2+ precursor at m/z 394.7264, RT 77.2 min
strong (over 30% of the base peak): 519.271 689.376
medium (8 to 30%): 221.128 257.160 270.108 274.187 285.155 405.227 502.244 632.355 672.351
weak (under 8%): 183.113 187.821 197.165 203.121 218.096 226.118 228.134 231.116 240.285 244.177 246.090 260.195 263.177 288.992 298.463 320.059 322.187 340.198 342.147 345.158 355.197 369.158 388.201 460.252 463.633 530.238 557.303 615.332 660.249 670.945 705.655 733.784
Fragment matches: 274.187 [y2 +VR] | 405.227 [y3 +M] | 519.271 [y4 +N] | 632.355 [y5 +L] | 689.376 [y6 +G] | 257.160 [y2-NH3] | 388.201 [y3-NH3] | 502.244 [y4-NH3] | 615.332 [y5-NH3] | 672.351 [y6-NH3] | 203.121 [internal MV-CO] | 218.096 [internal NM-CO] | 228.134 [internal LN] | 231.116 [internal MV] | 246.090 [internal NM] | 285.155 [internal GLN] | 345.158 [internal NMV]
Peptide candidates: {"VGLNMVR": "very strong, 99%"}
Precursor mass error: +1.0 ppm; Matched intensity: 78%; Cleavages seen: 5 of 6; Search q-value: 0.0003; Protein: Thioesterase domain-containing protein (CT2140, Q8KAL6); Taxon: Chlorobaculum tepidum

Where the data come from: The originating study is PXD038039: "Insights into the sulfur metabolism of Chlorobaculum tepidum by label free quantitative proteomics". The analysed material came from Chlorobaculum tepidum TLS. Recorded for this sample: material: whole cell lysate; time: 40 hours post incubation. Proteins were proteolysed with trypsin. The data were collected using HCD fragmentation.